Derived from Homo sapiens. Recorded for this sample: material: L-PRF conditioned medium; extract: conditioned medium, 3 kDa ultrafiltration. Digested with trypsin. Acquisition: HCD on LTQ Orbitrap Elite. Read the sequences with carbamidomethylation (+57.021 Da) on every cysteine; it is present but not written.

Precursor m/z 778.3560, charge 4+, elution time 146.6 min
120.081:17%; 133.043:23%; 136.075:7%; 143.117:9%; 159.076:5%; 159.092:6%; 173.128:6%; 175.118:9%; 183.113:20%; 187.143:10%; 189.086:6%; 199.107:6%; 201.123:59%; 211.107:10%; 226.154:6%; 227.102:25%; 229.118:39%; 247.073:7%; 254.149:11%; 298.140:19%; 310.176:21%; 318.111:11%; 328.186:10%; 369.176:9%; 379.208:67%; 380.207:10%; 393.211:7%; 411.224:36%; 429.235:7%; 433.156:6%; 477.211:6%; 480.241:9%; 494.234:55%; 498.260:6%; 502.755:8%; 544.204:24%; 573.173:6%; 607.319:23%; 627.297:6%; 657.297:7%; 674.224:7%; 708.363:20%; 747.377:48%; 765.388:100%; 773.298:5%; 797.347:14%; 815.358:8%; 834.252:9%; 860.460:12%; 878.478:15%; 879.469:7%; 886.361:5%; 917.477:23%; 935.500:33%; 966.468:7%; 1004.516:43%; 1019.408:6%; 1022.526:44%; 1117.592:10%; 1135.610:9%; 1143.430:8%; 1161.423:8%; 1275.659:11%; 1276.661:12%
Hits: no confident match
Measured neutral mass: 3109.395 Da